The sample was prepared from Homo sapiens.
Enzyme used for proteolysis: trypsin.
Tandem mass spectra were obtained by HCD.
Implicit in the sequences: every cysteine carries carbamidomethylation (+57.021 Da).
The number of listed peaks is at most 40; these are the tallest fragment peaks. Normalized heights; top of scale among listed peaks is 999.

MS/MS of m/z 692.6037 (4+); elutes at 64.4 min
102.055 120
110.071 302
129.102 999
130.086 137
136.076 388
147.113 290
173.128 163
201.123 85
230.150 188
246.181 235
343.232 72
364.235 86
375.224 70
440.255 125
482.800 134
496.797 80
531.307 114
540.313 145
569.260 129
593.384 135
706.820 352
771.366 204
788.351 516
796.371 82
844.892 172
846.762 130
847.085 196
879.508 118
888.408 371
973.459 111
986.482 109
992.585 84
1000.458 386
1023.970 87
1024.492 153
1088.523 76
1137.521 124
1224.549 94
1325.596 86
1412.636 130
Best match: TKLLHQTGLSLYSTSHGFYEEEVK (secure, 99%)
Chemical formula: C125H191N31O40
Precursor error: -0.3 ppm
Backbone bonds with an ion: 18 of 23
Organism: Homo sapiens
Order not shown by the fragments: T1-K2, Q6-T7, G17-F18, Y19-E21
Assignments:
102.06: immonium E
110.07: immonium H
129.10: y1-H2O
130.09: y1-NH3
136.08: immonium Y
147.11: y1
173.13: internal LS-CO
201.12: internal LS
230.15: b2
246.18: y2
343.23: b3
364.24: internal LLH
375.22: y3
440.26: b8^2
496.80: b9^2
531.31: b10-H2O^2
540.31: b10^2
569.26: y9^2
593.38: b5
706.82: y12^2
771.37: y20^3
788.35: y13^2
796.37: y6
844.89: y14^2
846.76: y22^3
879.51: b8
888.41: y15^2
973.46: y17^2
992.59: b9
1000.46: y8
1137.52: y9
1224.55: y10
1325.60: y11
1412.64: y12